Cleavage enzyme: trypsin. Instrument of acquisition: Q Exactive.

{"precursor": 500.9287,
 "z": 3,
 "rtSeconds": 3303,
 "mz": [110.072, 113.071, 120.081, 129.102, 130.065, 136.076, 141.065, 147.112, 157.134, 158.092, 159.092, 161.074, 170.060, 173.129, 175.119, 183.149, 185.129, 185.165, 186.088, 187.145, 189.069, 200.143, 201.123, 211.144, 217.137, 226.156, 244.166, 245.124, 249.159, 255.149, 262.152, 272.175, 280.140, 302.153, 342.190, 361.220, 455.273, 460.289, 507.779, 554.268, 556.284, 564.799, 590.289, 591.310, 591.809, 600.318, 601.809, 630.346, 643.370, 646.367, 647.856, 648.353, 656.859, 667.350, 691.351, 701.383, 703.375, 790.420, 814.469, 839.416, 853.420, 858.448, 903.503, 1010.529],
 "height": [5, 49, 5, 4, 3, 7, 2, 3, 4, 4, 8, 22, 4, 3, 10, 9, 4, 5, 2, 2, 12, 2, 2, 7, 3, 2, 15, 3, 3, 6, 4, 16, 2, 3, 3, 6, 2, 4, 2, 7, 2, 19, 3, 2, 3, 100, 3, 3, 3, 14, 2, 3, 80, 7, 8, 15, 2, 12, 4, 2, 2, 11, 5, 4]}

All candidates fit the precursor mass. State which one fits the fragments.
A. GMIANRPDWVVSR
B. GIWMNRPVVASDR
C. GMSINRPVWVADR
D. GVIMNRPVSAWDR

Option A. Matched ions (b and y): 12 for A, 1 for B, 3 for C and 1 for D.

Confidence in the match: 99%
Interpreted peaks: internal IA-CO (157.134), y1-NH3 (158.092), imm. W (159.092), a2 (161.074), y1 (175.119), internal IA (185.129), internal AN (186.088), b2 (189.069), y2-NH3 (245.124), y2 (262.152), b3 (302.153), internal ANR (342.190), y3 (361.220), internal IANR (455.273), y4 (460.289), y8(2+) (507.779), y9-NH3(2+) (556.284), y9(2+) (564.799), y10-H2O(2+) (591.310), y10-NH3(2+) (591.809), y10(2+) (600.318), y5 (646.367), y11-H2O(2+) (647.856), y11-NH3(2+) (648.353), y11(2+) (656.859), y7 (858.448)